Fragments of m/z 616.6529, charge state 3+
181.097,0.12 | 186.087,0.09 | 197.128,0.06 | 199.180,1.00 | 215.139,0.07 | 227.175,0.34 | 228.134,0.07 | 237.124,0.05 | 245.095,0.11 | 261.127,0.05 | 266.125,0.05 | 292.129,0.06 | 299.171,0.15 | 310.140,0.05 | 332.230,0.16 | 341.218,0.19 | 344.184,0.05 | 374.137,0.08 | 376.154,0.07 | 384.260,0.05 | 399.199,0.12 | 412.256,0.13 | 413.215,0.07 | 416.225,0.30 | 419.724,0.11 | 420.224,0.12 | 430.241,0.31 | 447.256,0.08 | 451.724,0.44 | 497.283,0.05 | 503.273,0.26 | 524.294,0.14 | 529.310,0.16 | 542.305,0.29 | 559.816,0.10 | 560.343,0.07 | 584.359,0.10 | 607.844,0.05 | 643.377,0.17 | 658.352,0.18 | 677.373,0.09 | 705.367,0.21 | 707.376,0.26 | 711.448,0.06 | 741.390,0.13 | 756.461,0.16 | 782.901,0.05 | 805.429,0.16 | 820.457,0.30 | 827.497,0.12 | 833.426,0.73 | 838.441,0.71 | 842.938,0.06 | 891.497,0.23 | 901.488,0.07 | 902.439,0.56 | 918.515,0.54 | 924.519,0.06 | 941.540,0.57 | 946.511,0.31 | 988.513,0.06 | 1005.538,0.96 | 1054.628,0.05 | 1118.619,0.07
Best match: RVGGATYQIPM[Oxidation]EVPASR (very likely)
Chemical formula: C79H130N24O25S | Monoisotopic mass: 1846.9360 Da | Precursor mass error: +0.5 ppm | Matched intensity: 43% | Backbone bonds with an ion: 7 of 16 | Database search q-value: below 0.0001 | Protein match: Small ribosomal subunit protein uS7 (rpsG, P59060) | Precursor neutral mass: 1846.937 Da
Interpreted peaks: 186.087 [internal GGA]; 344.184 [b7-H2O++]; 374.137 [internal PM[Oxidation]E]; 376.154 [internal M[Oxidation]EV]; 413.215 [y4-NH3]; 419.724 [y8-CH4SO++]; 430.241 [y4]; 451.724 [y8++]; 524.294 [b6-H2O]; 529.310 [y5]; 542.305 [b6]; 658.352 [y6]; 677.373 [a7]; 705.367 [b7]; 741.390 [y7-CH4SO]; 805.429 [a8]; 833.426 [b8]; 838.441 [y8-CH4SO]; 902.439 [y8]; 918.515 [a9]; 946.511 [b9]

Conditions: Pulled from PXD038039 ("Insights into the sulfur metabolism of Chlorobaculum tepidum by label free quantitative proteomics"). The biological source of the sample is Chlorobaculum tepidum TLS. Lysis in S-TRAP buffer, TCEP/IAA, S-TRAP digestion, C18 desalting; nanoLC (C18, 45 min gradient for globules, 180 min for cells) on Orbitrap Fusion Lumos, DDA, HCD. The sample: material: whole cell lysate; time: 40 hours post incubation. The protease used was trypsin. Fragmentation = HCD.